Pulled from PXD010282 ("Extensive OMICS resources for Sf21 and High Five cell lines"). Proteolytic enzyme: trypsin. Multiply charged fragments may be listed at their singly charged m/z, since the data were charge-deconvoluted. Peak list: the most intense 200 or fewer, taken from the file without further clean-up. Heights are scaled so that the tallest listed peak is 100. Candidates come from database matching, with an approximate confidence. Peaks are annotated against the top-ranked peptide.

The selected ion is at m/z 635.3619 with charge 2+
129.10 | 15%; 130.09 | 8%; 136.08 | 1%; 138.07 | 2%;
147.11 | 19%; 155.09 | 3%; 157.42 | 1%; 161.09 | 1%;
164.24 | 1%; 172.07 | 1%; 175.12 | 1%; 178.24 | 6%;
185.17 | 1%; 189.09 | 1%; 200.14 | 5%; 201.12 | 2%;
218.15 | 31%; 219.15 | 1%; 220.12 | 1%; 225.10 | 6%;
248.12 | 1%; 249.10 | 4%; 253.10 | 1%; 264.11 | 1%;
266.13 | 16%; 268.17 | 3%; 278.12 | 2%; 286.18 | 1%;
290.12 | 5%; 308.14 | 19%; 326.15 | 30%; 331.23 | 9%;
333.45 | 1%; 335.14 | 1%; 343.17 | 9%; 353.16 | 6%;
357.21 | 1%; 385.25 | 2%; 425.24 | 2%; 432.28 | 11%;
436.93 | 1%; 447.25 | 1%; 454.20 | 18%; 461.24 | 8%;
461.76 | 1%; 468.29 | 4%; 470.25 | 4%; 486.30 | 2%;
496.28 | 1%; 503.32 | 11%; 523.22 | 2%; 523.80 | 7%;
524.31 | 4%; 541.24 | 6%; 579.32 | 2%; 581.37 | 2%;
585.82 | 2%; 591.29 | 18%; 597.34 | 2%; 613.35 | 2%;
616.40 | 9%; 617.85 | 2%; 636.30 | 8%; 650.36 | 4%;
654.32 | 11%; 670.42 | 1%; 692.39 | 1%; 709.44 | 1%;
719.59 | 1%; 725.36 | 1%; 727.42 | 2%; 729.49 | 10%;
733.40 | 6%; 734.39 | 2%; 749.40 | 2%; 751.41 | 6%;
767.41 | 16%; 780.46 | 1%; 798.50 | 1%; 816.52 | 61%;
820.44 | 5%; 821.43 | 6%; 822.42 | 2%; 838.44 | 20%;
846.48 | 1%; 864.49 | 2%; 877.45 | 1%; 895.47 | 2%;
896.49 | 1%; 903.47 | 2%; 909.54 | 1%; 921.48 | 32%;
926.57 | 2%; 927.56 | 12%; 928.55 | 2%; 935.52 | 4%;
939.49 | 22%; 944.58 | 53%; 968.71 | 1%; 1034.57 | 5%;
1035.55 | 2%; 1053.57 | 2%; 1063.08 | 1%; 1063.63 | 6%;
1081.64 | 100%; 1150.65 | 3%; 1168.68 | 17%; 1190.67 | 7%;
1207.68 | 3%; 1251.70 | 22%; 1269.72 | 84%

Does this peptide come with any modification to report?
No, none.

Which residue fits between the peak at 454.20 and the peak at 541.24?
Observed 87.04, residue mass 87.03, matched to serine (S).

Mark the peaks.
1081.64 y10; 1269.72 p; 816.52 y8; 944.58 y9; 921.48 b9-H2O; 218.15 y2; 326.15 b3; 939.49 b9; 838.44 b8; 308.14 b3-H2O; 147.11 y1; 454.20 b4; 1168.68 y11; 266.13 int. HQ; 767.41 b7; 129.10 y1-H2O; 927.56 y9-NH3; 654.32 b6; 503.32 y5; 432.28 y4; 729.49 y7; 331.23 y3; 616.40 y6; 461.24 b9-H2O++; 130.09 y1-NH3; 225.10 int. SH; 541.24 b5; 353.16 int. SHQ; 1063.63 y10-H2O; 1034.57 b10-H2O; 820.44 b8-H2O; 200.14 y2-H2O; 470.25 b9++; 268.17 int. LAT-H2O; 926.57 y9-H2O; 523.22 b5-H2O; 201.12 y2-NH3; 1035.55 b10-NH3; 749.40 b7-H2O; 486.30 y5-NH3; 385.25 int. SLLA; 161.09 a2; 357.21 int. ATIA; 286.18 int. LAT; 189.09 b2; 219.15 y2 M+1

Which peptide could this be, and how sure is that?
TSHQSLLATIAK
Reliability: 99%

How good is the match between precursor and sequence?
From the calculated m/z, 635.3617, an error of +0.3 ppm follows.

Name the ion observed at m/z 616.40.
The annotation at m/z 616.40 is y6, which stands for the last 6 residues (LATIAK), charge 1+.

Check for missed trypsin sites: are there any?
No.